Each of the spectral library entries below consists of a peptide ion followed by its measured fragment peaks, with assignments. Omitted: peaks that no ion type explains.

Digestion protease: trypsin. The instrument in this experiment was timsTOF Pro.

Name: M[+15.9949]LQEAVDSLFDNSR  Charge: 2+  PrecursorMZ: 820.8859
376.192: 363 y3
389.187: 555 b3
454.231: 116 b4-CH4SO
491.217: 192 y4
518.231: 489 b4
525.265: 175 b5-CH4SO
561.272: 100 a5
589.267: 574 b5
638.291: 802 y5
671.317: 102 b6-NH3
681.814: 235 y12-H2O²⁺
688.331: 1000 b6
690.824: 297 y12²⁺
751.367: 96 y6
803.358: 235 b7
811.881: 297 prec-H2O²⁺
812.371: 504 prec-NH3²⁺
838.409: 453 y7
890.398: 184 b8
953.434: 972 y8
1052.510: 533 y9
1123.540: 468 y10
1150.556: 100 b10
Confidence in the match: confident

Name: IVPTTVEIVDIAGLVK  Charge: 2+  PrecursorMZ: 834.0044
282.143: 330 PTT-H2O internal
300.158: 197 PTT internal
359.269: 133 y3
416.288: 200 y4
487.330: 112 y5
593.363: 271 b6-H2O
600.401: 124 y6
611.381: 259 b6
641.352: 103 PTTVEI internal
715.437: 606 y7
814.503: 947 y8
853.501: 237 b8
927.583: 966 y9
1056.625: 1000 y10
Confidence in the match: confident

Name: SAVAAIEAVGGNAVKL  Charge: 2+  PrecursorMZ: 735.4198
258.149: 204 b3
260.198: 109 y2
329.185: 205 b4
372.226: 73 a5
385.205: 44 AAIE internal
400.221: 749 b5
430.301: 45 y4
485.307: 151 a6
495.299: 78 b6-H2O
513.308: 67 b6
601.366: 250 y6
614.353: 51 a7
642.341: 346 b7
656.383: 77 y14²⁺
658.387: 964 y7
695.372: 181 b8-H2O
713.387: 365 b8
726.413: 156 prec-H2O²⁺
757.457: 468 y8
812.442: 110 b9
828.493: 380 y9
869.464: 82 b10
940.497: 48 y10-NH3
957.534: 1000 y10
1070.618: 361 y11
1111.570: 69 b13
1141.652: 45 y12
1142.651: 49 y12 iso1
1192.620: 65 b14-H2O
1212.701: 131 y13
Confidence in the match: confident